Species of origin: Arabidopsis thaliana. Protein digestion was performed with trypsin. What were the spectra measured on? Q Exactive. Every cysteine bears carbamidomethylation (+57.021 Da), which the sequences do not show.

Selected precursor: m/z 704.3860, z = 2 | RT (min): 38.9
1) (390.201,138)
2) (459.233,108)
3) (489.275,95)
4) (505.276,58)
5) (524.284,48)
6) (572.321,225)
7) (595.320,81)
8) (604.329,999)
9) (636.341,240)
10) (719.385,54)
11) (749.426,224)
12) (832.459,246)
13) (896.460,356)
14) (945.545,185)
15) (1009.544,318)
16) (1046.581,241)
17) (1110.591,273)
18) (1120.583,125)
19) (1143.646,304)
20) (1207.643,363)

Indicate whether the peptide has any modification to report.
Yes, the peptide has oxidation on M6.

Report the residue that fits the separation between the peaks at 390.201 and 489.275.
Difference 99.074, in line with valine (V) (residue mass 99.068).

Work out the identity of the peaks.
y4 at 390.20, int(PTIM[+15.9949]) at 459.23, y5 at 489.28, y9 2+ at 505.28, y11-H2O 2+ at 595.32, y11 2+ at 604.33, y6 at 636.34, int(PTIM[+15.9949]IF) at 719.39, y7 at 749.43, y8-CH4SO at 832.46, y8 at 896.46, y9-CH4SO at 945.55, y9 at 1009.54, y10 at 1110.59, y11-CH4SO at 1143.65, y11 at 1207.64

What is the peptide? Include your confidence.
SIPTIM[+15.9949]IFVGGEK [99%]

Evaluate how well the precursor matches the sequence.
Calculated m/z: 704.3812; error: +6.7 ppm.

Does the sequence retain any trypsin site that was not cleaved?
Zero.

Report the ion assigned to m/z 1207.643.
For m/z 1207.643, the assignment is y11: the last 11 residues (PTIMIFVGGEK), charge 1+.